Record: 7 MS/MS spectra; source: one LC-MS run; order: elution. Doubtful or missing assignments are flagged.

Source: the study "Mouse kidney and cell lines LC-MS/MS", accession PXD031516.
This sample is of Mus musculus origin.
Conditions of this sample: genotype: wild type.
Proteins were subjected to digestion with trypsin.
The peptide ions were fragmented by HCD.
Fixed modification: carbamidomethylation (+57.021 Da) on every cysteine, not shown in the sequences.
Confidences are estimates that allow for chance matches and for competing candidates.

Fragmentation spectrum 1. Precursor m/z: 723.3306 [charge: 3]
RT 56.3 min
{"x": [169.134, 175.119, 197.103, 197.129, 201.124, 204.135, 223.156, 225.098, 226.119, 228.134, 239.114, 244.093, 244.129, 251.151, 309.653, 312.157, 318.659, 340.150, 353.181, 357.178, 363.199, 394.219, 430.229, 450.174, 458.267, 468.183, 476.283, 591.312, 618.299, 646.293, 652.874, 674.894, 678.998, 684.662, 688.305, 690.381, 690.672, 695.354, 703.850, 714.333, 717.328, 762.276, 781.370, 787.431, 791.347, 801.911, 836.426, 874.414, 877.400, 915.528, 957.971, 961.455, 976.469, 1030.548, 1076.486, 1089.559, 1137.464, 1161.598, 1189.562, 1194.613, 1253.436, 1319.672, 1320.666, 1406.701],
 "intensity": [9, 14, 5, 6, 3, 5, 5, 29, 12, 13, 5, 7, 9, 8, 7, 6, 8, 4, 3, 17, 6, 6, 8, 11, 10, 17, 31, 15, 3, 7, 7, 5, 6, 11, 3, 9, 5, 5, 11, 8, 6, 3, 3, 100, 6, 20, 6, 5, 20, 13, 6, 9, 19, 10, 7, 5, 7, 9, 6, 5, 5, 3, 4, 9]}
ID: HSSSS(ph)PVSGTMDKPVDLSTR
Probability correct: 90%
PTMs: phosphorylation on S5
Ion assignments: 175.119 = y1; 363.199 = y3; 476.283 = y4; 591.312 = y5; 690.381 = y6; 787.431 = y7; 394.219 = y7(2+); 915.528 = y8; 458.267 = y8(2+); 1030.548 = y9; 1161.598 = y10; 1319.672 = y12; 1406.701 = y13; 703.850 = y13(2+); 801.911 = y15(2+); 225.098 = b2; 762.276 = b7; 836.426 = y16-H3PO4(2+); 468.183 = b5-H3PO4; 197.103 = a2; 690.672 = prec-H3PO4(3+); 717.328 = prec-H2O(3+); 169.134 = internal PV-CO; 197.129 = internal PV; 201.124 = internal LS; 244.129 = internal DK; 312.157 = internal PVD; 1320.666 = y12 M+1

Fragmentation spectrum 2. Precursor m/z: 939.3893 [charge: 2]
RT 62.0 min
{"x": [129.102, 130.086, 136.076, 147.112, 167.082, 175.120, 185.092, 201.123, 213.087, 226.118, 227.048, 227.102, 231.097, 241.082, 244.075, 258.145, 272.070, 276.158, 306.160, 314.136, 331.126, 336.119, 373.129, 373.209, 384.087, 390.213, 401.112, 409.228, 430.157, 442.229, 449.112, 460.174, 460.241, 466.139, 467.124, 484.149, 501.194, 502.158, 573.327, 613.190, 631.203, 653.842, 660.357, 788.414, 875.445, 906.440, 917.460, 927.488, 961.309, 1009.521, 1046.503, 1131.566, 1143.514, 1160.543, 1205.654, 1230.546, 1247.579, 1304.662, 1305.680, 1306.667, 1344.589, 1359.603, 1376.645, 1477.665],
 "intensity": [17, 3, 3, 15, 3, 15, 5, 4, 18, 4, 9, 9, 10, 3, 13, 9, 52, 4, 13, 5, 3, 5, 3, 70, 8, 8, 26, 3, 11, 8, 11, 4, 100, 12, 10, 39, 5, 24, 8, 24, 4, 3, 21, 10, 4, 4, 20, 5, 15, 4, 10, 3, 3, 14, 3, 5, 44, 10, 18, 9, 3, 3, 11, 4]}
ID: CQ(-nh3)ETESNEEQSISPEK
Probability correct: 75%
Ion assignments: 147.112 = y1; 276.158 = y2; 373.209 = y3; 460.241 = y4; 573.327 = y5; 660.357 = y6; 788.414 = y7; 917.460 = y8; 1046.503 = y9; 1160.543 = y10; 1247.579 = y11; 1477.665 = y13; 272.070 = b2; 401.112 = b3; 502.158 = b4; 631.203 = b5; 129.102 = y1-H2O; 130.086 = y1-NH3; 258.145 = y2-H2O; 442.229 = y4-H2O; 1143.514 = y10-NH3; 1230.546 = y11-NH3; 1359.603 = y12-NH3; 384.087 = b3-NH3; 484.149 = b4-H2O; 613.190 = b5-H2O; 244.075 = a2; 167.082 = internal SP-H2O; 185.092 = internal SP; 201.123 = internal SI; 213.087 = internal Q(-nh3)E-CO; 227.102 = internal PE; 231.097 = internal ET; 241.082 = internal Q(-nh3)E; 314.136 = internal SPE; 331.126 = internal ESN; 501.194 = internal NEEQ

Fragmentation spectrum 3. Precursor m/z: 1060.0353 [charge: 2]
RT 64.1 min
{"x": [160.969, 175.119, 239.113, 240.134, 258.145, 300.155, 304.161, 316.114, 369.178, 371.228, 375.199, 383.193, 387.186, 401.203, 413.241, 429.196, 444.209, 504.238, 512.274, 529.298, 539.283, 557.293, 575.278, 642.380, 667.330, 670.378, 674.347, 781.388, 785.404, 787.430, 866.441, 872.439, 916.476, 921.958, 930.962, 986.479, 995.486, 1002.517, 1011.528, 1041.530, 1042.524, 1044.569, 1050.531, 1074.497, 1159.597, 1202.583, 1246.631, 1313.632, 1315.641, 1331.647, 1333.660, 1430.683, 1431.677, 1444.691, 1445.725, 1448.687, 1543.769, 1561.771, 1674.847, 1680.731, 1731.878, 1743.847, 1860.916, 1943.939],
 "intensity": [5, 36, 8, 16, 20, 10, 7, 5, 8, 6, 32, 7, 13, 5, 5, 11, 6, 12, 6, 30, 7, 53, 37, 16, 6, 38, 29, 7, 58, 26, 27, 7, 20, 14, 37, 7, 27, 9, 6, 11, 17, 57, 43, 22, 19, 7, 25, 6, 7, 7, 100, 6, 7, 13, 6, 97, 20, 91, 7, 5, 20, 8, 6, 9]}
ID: KEEGIIDSSDKEIVAEAER at M+1
Probability correct: 99%
PTMs: none
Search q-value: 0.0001
Ion assignments: 175.119 = y1; 304.161 = y2; 375.199 = y3; 504.238 = y4; 575.278 = y5; 674.347 = y6; 787.430 = y7; 916.476 = y8; 1044.569 = y9; 1159.597 = y10; 1246.631 = y11; 1333.660 = y12; 667.330 = y12(2+); 1448.687 = y13; 1561.771 = y14; 781.388 = y14(2+); 1674.847 = y15; 1731.878 = y16; 866.441 = y16(2+); 1860.916 = y17; 930.962 = y17(2+); 995.486 = y18(2+); 258.145 = b2; 387.186 = b3; 444.209 = b4; 557.293 = b5; 670.378 = b6; 785.404 = b7; 872.439 = b8; 1074.497 = b10; 1202.583 = b11; 1543.769 = b14; 1743.847 = b16; 1943.939 = b18; 1315.641 = y12-H2O; 1430.683 = y13-H2O; 921.958 = y17-H2O(2+); 986.479 = y18-H2O(2+); 240.134 = b2-H2O; 369.178 = b3-H2O; 539.283 = b5-H2O; 1313.632 = b12-H2O; 529.298 = a5; 642.380 = a6; 1050.531 = prec-H2O(2+); 300.155 = internal EGI; 316.114 = internal EEG; 371.228 = internal KEI; 413.241 = internal EGII; 429.196 = internal EEGI; 1431.677 = y13-H2O M+1

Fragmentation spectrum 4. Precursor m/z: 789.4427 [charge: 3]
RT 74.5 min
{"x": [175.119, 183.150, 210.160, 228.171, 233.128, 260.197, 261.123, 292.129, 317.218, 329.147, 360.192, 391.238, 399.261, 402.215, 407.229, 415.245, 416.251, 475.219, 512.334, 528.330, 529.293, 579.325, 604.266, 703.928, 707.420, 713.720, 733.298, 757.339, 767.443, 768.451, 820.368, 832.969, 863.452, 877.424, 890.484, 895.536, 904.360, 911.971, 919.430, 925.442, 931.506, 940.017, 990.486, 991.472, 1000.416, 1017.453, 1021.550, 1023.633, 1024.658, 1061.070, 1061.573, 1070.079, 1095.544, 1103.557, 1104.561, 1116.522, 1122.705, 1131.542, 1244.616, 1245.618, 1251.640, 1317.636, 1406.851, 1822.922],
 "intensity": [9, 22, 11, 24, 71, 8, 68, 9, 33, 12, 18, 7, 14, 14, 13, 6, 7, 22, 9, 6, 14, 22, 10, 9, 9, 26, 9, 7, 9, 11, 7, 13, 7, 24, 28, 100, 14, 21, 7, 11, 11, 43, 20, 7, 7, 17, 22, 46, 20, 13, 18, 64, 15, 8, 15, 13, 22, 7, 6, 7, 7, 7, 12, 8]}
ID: KVPYVDEEGNLVKPLRPN(deam)GIK
Probability correct: 98%
PTMs: deamidation on N18
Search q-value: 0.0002
Ion assignments: 260.197 = y2; 317.218 = y3; 529.293 = y5; 895.536 = y8; 1023.633 = y9; 1122.705 = y10; 1406.851 = y13; 703.928 = y13(2+); 768.451 = y14(2+); 832.969 = y15(2+); 890.484 = y16(2+); 940.017 = y17(2+); 1021.550 = y18(2+); 1070.079 = y19(2+); 713.720 = y19(3+); 228.171 = b2; 1131.542 = b10; 1244.616 = b11; 391.238 = y7-NH3(2+); 931.506 = y17-NH3(2+); 1061.070 = y19-H2O(2+); 1061.573 = y19-NH3(2+); 210.160 = b2-H2O; 233.128 = internal PY-CO; 261.123 = internal PY; 360.192 = internal VPY; 475.219 = internal PYVD; 579.325 = internal PLRPN(deam); 604.266 = internal PYVDE; 1245.618 = b11 M+1

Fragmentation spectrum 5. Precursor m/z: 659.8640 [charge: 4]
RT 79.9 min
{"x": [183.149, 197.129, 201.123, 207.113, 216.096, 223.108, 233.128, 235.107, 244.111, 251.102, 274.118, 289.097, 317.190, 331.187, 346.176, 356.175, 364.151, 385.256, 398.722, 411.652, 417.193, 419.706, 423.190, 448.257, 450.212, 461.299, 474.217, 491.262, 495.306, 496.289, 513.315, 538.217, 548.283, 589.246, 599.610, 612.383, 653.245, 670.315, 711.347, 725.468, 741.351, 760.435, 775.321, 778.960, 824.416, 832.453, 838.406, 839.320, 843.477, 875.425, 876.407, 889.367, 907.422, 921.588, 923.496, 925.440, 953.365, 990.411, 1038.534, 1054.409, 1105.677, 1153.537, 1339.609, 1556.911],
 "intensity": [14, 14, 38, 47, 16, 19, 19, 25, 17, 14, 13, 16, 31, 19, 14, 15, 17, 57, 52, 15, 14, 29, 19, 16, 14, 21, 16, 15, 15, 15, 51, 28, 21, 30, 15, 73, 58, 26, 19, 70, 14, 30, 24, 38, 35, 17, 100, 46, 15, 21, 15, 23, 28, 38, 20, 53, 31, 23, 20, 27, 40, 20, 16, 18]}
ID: LSYAEVCQKPPKEPSPVLVQPLR at M+1
Probability correct: 90%
PTMs: only the fixed ones
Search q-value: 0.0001
Ion assignments: 385.256 = y3; 513.315 = y4; 612.383 = y5; 725.468 = y6; 921.588 = y8; 461.299 = y8(2+); 1105.677 = y10; 1556.911 = y14; 778.960 = y14(2+); 201.123 = b2; 495.306 = y4-H2O; 496.289 = y4-NH3; 346.176 = b3-H2O; 364.151 = internal YAE; 417.193 = internal CQK

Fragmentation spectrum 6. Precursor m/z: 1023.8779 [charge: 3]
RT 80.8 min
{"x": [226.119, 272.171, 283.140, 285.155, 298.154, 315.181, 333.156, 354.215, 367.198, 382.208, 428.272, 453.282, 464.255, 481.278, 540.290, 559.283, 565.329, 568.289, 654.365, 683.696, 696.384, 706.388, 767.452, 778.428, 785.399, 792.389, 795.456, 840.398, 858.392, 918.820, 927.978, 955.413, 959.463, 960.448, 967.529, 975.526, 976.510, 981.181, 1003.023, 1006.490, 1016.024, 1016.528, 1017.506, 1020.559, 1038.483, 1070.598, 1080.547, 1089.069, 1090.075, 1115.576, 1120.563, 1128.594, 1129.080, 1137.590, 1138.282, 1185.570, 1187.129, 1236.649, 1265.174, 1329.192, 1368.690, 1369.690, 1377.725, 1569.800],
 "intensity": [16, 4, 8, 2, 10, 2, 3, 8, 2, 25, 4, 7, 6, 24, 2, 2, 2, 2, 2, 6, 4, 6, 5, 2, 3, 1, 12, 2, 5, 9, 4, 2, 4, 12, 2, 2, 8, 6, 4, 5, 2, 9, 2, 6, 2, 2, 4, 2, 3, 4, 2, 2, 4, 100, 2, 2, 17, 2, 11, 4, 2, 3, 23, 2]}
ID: KWPQGVVPQPPPSTPATTEITTTPERPR at M+1
Probability correct: 99%
PTMs: none
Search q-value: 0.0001
Ion assignments: 272.171 = y2; 428.272 = y3; 654.365 = y5; 1070.598 = y9; 1569.800 = y14; 927.978 = y17(2+); 976.510 = y18(2+); 1089.069 = y20(2+); 1137.590 = y21(2+); 1187.129 = y22(2+); 1236.649 = y23(2+); 1265.174 = y24(2+); 1329.192 = y25(2+); 1377.725 = y26(2+); 918.820 = y26(3+); 315.181 = b2; 540.290 = b4; 696.384 = b6; 795.456 = b7; 1020.559 = b9; 1016.024 = y19-H2O(2+); 1016.528 = y19-NH3(2+); 1080.547 = y20-NH3(2+); 1128.594 = y21-H2O(2+); 1129.080 = y21-NH3(2+); 298.154 = b2-NH3; 778.428 = b7-NH3; 767.452 = a7; 226.119 = internal PQ; 283.140 = internal PQG; 285.155 = internal QGV; 382.208 = internal PQGV; 481.278 = internal PQGVV

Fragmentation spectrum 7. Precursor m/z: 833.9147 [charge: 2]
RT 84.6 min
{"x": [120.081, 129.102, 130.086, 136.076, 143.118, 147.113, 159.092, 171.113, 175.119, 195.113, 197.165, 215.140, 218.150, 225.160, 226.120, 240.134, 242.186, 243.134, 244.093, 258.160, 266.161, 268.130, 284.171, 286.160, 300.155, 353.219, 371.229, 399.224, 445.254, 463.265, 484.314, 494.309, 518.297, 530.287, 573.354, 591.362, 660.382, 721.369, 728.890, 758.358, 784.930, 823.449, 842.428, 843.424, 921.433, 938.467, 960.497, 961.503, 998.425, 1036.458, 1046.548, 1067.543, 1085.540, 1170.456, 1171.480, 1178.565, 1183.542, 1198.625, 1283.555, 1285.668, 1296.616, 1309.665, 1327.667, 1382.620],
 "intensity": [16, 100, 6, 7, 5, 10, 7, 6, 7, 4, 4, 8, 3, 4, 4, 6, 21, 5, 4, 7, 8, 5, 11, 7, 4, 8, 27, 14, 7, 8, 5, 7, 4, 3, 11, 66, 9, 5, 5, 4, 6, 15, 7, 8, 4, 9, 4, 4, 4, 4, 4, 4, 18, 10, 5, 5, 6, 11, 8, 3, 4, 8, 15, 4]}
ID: LKELFDYS(ph)PPLHK
Probability correct: 99%
PTMs: phosphorylation on S8
Ion assignments: 147.113 = y1; 284.171 = y2; 494.309 = y4; 591.362 = y5; 758.358 = y6; 921.433 = y7; 1036.458 = y8; 1296.616 = y10; 242.186 = b2; 371.229 = b3; 484.314 = b4; 129.102 = y1-H2O; 130.086 = y1-NH3; 266.161 = y2-H2O; 660.382 = y6-H3PO4; 823.449 = y7-H3PO4; 938.467 = y8-H3PO4; 1085.540 = y9-H3PO4; 1198.625 = y10-H3PO4; 1327.667 = y11-H3PO4; 225.160 = b2-NH3; 353.219 = b3-H2O; 1285.668 = b11-H3PO4; 784.930 = prec-H3PO4(2+); 195.113 = internal PP; 215.140 = internal EL-CO; 243.134 = internal EL; 445.254 = internal PPLH; 518.297 = internal KELF; 120.081 = imm F; 136.076 = imm Y